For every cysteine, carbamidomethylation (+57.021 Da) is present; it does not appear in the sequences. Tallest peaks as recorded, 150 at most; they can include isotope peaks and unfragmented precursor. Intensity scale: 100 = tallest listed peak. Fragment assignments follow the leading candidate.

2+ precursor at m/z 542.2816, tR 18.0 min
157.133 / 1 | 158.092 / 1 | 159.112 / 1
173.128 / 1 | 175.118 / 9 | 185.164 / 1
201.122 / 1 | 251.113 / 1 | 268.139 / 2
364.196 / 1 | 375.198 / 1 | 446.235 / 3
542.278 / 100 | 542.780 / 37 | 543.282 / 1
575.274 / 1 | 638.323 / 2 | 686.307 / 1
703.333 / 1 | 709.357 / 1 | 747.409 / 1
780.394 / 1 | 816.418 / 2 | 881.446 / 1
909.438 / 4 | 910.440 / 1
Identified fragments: 542.278 is precursor++; 542.780 is precursor++ iso1; 175.118 is y1; 909.438 is b8; 446.235 is y4; 638.323 is b5; 268.139 is b2; 816.418 is y7; 575.274 is y5; 543.282 is precursor++ iso2; 158.092 is y1-NH3; 703.333 is y6; 910.440 is b8 iso1; 780.394 is b7; 881.446 is a8; 709.357 is b6; 375.198 is y3; 686.307 is y6-NH3; 364.196 is b3-NH3; 251.113 is b2-NH3
Proposed sequence: (pyro)-QRLQEAAER
Confidence: 0.99
Other candidates: -
Modifications: cyclisation to pyroglutamate on the N-terminus | Chemical formula: C44H74N16O16 | Calculated monoisotopic mass: 1082.5469 Da | Share of listed intensity explained: 98% | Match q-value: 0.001 | Measured neutral mass: 1082.549 Da

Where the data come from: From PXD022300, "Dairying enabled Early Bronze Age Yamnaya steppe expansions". Proteins were subjected to digestion with trypsin. MS/MS acquired on Q Exactive HF.